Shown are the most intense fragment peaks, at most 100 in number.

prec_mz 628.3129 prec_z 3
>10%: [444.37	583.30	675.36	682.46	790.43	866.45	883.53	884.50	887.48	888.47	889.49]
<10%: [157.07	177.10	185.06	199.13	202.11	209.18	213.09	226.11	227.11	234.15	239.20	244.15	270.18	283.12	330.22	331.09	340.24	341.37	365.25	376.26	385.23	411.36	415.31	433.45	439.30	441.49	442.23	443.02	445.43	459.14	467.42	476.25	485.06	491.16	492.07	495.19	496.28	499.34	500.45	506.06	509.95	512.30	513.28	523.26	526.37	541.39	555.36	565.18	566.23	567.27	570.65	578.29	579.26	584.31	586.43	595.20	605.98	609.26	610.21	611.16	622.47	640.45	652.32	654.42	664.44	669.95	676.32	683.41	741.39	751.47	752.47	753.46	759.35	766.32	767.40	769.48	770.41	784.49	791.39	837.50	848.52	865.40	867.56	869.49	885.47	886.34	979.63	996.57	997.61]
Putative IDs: {"DKPELVSNIPDYFMSK": "99%"}
Mods: none; Precursor error: -0.7 ppm; Matched intensity: 57%; Cleavages seen: 11 of 15; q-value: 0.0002; Protein: Kelch repeat-containing protein (Ccel_1097, B8HZV6); Protein positions: 242-257; Species: Ruminiclostridium cellulolyticum
Fragment matches:
ion	m/z
y2	234.15
b2	244.15
y3	365.25
b7-H2O^2	376.26
y7^2	444.37
y4	512.30
b5	583.30
b5 iso1	584.31
a6	654.42
b6-H2O	664.44
y5	675.36
y5 iso1	676.32
b6	682.46
b6 iso1	683.41
b7	769.48
b7 iso1	770.41
y6	790.43
y6 iso1	791.39
b8-NH3	866.45
b8-NH3 iso1	867.56
b8	883.53
y7	887.48
y7 iso1	888.47
b9	996.57
b9 iso1	997.61

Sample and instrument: The sample: organism: Ruminiclostridium cellulolyticum + Desulfovibrio vulgaris + Methanospirillum hungatei + Methanosaeta concilii; strain: H10 + Hildenborough + JF-1 + GP6; material: cells (quad-culture cell pellet); medium: modified VM medium with 10 g/L cellulose. Peptides were generated by digestion with trypsin. Setup: LTQ Orbitrap Elite, HCD. Fragment m/z values are accurate only to about 0.5.